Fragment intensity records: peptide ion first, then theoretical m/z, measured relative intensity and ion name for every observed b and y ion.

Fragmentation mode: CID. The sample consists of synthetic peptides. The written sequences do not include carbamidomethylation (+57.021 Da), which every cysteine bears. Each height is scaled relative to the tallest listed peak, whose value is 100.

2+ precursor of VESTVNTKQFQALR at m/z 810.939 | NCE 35
229.118/1 b2; 288.203/3 y2; 316.150/2 b3; 359.240/8 y3; 417.198/3 b4
487.299/11 y4; 496.288/2 y8^2+; 516.266/3 b5; 553.309/7 y9^2+; 602.844/11 y10^2+
630.309/2 b6; 631.822/2 b11^2+; 634.367/33 y5; 653.367/17 y11^2+; 696.883/100 y12^2+
731.357/3 b7; 761.405/17 y13^2+; 762.426/61 y6; 859.452/3 b8; 890.521/35 y7
987.511/8 b9; 991.568/36 y8; 1105.611/83 y9; 1134.579/4 b10; 1204.680/14 y10
1262.638/4 b11; 1305.727/3 y11; 1333.675/2 b12; 1392.759/7 y12; 1446.759/5 b13

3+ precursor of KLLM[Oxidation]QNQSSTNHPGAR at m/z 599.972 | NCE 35
242.186/3 b2; 269.148/5 y5^2+; 303.178/5 y3; 326.170/5 y6^2+; 355.270/11 b3
372.707/8 b6^2+; 376.694/8 y7^2+; 400.230/100 y4; 420.210/8 y8^2+; 436.737/13 b7^2+
463.726/11 y9^2+; 480.253/13 b8^2+; 502.306/13 b4; 523.769/5 b9^2+; 527.755/11 y10^2+
537.289/29 y5; 574.292/26 b10^2+; 584.776/24 y11^2+; 630.364/3 b5; 631.314/8 b11^2+
648.806/11 y12^2+; 651.332/24 y6; 699.843/61 b12^2+; 722.323/29 y13^2+; 744.407/11 b6
748.370/5 b13^2+; 752.380/21 y7; 776.880/3 b14^2+; 778.865/63 y14^2+; 812.399/8 b15^2+
835.407/63 y15^2+; 839.412/16 y8; 872.466/8 b7; 926.444/13 y9; 959.498/5 b8
1046.530/3 b9; 1054.502/5 y10; 1147.578/3 b10; 1261.620/8 b11

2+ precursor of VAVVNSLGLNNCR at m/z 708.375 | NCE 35
270.181/10 b3; 335.150/7 y2; 367.174/1 y6^2+; 369.250/7 b4; 449.193/15 y3
467.232/2 y8^2+; 483.293/6 b5; 524.254/2 y9^2+; 563.235/44 y4; 570.325/6 b6
573.788/8 y10^2+; 623.322/7 y11^2+; 676.320/19 y5; 683.409/19 b7; 733.341/100 y6
740.430/4 b8; 846.425/27 y7; 853.514/13 b9; 933.457/27 y8; 967.557/6 b10
1047.500/39 y9; 1081.600/4 b11; 1146.568/12 y10; 1241.631/2 b12; 1245.637/2 y11

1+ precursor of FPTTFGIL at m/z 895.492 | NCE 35
302.207/1 y3; 346.176/5 b3; 447.224/10 b4; 449.276/3 y4; 550.324/7 y5
594.292/20 b5; 651.371/22 y6; 748.424/9 y7; 764.398/100 b7

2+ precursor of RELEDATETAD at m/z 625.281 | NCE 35
205.082/7 y2; 306.130/14 y3; 399.235/7 b3; 435.172/11 y4; 472.720/7 b8^2+
523.243/71 b9^2+; 528.278/14 b4; 536.220/36 y5; 558.762/100 b10^2+; 607.257/36 y6
643.305/7 b5; 714.342/21 b6; 722.284/7 y7; 815.389/29 b7; 851.326/4 y8
944.432/57 b8; 1045.480/36 b9

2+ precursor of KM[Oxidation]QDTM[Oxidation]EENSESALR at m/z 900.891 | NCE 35
446.272/13 y4; 519.223/6 b4; 575.315/3 y5; 662.347/3 y6; 776.390/6 y7
836.843/100 y14^2+; 1034.475/6 y9; 1181.510/3 y10; 1282.558/16 y11; 1397.585/3 y12
1525.643/6 y13

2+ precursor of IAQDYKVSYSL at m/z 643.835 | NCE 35
185.128/1 b2; 219.134/16 y2; 313.187/8 b3; 382.197/13 y3; 428.214/12 b4
430.232/2 y7^2+; 453.240/2 b8^2+; 469.229/9 y4; 534.772/11 b9^2+; 551.774/100 y9^2+
568.298/18 y5; 578.288/53 b10^2+; 587.293/12 y10^2+; 591.277/24 b5; 696.393/21 y6
719.372/7 b6; 818.441/19 b7; 859.456/21 y7; 905.473/25 b8; 974.483/33 y8
1068.536/36 b9; 1102.542/10 y9; 1155.568/6 b10; 1173.579/3 y10

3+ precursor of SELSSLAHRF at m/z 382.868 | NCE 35
166.086/3 y1; 217.082/17 b2; 330.166/2 b3; 365.703/3 y6^2+; 409.219/16 y7^2+
459.246/1 y3; 465.761/100 y8^2+; 530.283/4 y4

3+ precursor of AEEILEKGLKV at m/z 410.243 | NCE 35
201.087/12 b2; 330.130/2 b3; 337.216/2 y6^2+; 393.758/4 y7^2+; 450.300/8 y8^2+
514.821/100 y9^2+; 579.342/13 y10^2+

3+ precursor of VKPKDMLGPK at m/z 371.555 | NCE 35
228.171/6 b2; 284.676/1 b5^2+; 301.187/3 y3; 350.197/1 b6^2+; 414.271/2 y4
443.247/100 y8^2+; 483.776/1 b9^2+; 507.294/8 y9^2+; 545.312/1 y5; 660.339/3 y6